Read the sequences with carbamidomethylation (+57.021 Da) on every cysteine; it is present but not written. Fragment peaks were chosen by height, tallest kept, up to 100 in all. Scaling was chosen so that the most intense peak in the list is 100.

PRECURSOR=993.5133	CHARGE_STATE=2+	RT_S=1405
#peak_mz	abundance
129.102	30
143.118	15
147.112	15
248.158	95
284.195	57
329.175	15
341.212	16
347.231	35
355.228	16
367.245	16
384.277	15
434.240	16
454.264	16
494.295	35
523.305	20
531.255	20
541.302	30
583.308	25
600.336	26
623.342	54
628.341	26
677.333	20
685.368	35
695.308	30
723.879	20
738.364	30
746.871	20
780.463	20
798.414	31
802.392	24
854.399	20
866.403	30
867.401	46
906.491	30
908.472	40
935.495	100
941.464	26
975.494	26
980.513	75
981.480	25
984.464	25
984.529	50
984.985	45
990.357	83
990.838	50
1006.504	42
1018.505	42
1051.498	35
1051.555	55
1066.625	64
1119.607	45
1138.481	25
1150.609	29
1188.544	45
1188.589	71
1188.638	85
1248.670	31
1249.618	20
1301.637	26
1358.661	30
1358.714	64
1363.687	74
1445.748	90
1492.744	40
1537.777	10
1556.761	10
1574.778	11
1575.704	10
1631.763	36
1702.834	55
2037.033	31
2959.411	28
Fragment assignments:
- 129.102: y1-H2O
- 143.118: a2
- 147.112: y1
- 248.158: y2
- 284.195: b3
- 347.231: y3
- 355.228: b4
- 494.295: y4
- 541.302: b6
- 600.336: a7
- 623.342: y5
- 628.341: b7
- 738.364: y6
- 746.871: b15^2
- 867.401: y7
- 908.472: y17^2
- 935.495: b10
- 980.513: y8
- 984.985: p-NH3^2
- 1119.607: b12
- 1188.589: y10
- 1248.670: b13
- 1358.714: y12
- 1363.687: b14
- 1445.748: y13
- 1492.744: b15
- 1556.761: y14-H2O
- 1574.778: y14
- 1631.763: y15
- 1702.834: y16
Peptide: GLLAGESGIHALEDEFVTK - 0.99
Chemical formula: C88H140N22O30 | Calculated mass: 1985.0106 Da | Intensity explained: 51% | Bond coverage: 16 of 18 | Observed mass: 1985.012 Da | Stretches of unproven order: G1-L2, G8-I9

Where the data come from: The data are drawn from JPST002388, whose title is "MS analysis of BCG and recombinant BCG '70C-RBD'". Sauton medium cultures; culture filtrate and cell lysate separated by SDS-PAGE; 40 and 60 kDa bands excised, reduced, alkylated, in-gel trypsin digestion; nanoLC on TripleTOF 5600+ in data-dependent mode. Experimental condition: organism: Mycobacterium bovis BCG; medium: Sauton medium; extract: SDS-PAGE gel band, in-gel trypsin digest. Protein cleavage by trypsin. Data acquired on TripleTOF 5600.